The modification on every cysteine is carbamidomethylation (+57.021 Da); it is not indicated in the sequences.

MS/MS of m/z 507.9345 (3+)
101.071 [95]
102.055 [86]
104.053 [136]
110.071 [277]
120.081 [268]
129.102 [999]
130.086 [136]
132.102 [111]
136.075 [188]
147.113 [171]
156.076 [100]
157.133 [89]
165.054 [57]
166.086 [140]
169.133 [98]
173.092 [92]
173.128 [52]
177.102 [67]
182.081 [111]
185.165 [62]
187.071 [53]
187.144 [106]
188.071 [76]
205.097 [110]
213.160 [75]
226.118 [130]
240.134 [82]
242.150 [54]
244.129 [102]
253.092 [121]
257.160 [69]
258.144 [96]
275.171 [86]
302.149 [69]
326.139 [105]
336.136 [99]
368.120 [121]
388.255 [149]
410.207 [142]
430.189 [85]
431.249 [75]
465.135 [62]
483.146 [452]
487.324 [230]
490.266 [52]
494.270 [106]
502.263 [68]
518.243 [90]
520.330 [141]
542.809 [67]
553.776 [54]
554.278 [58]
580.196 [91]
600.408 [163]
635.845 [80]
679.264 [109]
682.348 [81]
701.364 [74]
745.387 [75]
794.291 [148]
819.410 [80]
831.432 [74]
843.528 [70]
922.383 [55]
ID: DDHDPVDKIVLQK 98%
Mods: none | Elemental formula: C66H108N18O23 | Intensity explained: 51% | Bond coverage: 11 of 12 | From protein: Heterogeneous nuclear ribonucleoproteins A2/B1 (HNRNPA2B1, P22626) | Precursor neutral mass: 1520.782 Da | Peptide ends: one end was not made by the enzyme
Fragment ions: 101.071 [imm(Q)], 110.071 [imm(H)], 129.102 [y1-18], 130.086 [y1-17], 147.113 [y1], 257.160 [y2-18], 258.144 [y2-17], 275.171 [y2], 368.120 [b3], 388.255 [y3], 431.249 [y11(3+)], 465.135 [b4-18], 483.146 [b4], 487.324 [y4], 502.263 [parent-17(3+)], 518.243 [b9(2+)], 520.330 [y9(2+)], 580.196 [b5], 600.408 [y5], 679.264 [b6], 794.291 [b7], 843.528 [y7], 922.383 [b8]

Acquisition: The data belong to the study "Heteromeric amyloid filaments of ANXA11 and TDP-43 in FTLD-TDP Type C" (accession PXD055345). The sample was taken from Homo sapiens. Sample conditions: material: prefrontal cortex, sarkosyl-insoluble filament extract; clinical group: FTLD-TDP type C; extract: sarkosyl-insoluble, chymotrypsin digest; fraction: 2. Enzyme: chymotrypsin. The measurements used Q Exactive Plus as the mass spectrometer and HCD for fragmentation.